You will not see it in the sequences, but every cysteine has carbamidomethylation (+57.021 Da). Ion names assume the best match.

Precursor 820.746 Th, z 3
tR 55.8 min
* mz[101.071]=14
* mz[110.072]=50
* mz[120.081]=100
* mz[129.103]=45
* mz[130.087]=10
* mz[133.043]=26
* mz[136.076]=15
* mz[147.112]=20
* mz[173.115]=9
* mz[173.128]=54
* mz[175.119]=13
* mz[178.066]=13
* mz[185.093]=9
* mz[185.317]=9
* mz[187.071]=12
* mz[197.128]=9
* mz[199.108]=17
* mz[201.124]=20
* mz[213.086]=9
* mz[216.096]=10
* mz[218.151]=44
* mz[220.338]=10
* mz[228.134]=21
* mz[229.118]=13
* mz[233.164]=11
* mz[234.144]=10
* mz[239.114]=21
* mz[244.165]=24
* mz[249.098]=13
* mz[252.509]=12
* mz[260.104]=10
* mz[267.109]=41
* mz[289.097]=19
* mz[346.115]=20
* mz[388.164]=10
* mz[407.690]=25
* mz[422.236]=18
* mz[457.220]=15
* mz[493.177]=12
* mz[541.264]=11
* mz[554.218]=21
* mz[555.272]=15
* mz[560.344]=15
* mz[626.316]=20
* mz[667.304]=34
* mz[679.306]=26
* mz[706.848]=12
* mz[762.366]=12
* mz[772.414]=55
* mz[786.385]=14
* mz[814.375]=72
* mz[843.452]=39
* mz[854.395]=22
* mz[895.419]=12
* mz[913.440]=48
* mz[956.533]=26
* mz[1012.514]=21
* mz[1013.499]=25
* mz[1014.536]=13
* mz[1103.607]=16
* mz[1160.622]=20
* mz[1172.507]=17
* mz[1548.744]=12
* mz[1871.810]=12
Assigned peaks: imm Q 101.071; imm H 110.072; imm F 120.081; y1-H2O 129.103; y1-NH3 130.087; imm C(cam) 133.043; y1 147.112; int PD-CO 185.093; int DA 187.071; y2-NH3 201.124; int PD 213.086; y2 218.151; a2 239.114; b2-H2O 249.098; int VC 260.104; b2 267.109; int CQ 289.097; int CQG 346.115; int VCQ 388.164; b7++ 407.690; y8++ 422.236; b8++ 457.220; b5 554.218; int PDKVD 555.272; y5 560.344; int PDKVDA 626.316; b6 667.304; b12++ 679.306; y7 772.414; b7 814.375; y8 843.452; b8-H2O 895.419; b8 913.440; y9 956.533; b9 1012.514; y10 1103.607; y11 1160.622
First choice: HESAEIFVVCQGFLAPDKVDAK (confident)
Mods: only the fixed ones | Chemical formula: C110H170N28O34S | Calculated monoisotopic mass: 2459.2155 Da | Bonds covered: 14 of 21 | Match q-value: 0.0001 | Organism: Mus musculus | Order not fixed by the main ion series: H1-E2, S3-E5, C10-Q11, P16-D17, K18-D20

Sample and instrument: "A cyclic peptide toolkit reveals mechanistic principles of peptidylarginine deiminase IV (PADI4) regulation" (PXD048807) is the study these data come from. The sample was obtained from Mus musculus. The sample: strain: E14 mouse embryonic stem cells; material: cell lysate; genotype: stable expression of human PADI4; extract: cyclic peptide pull-down. The peptides come from proteins digested with trypsin. The peptide ions were fragmented by HCD; the mass spectrometer was Q Exactive.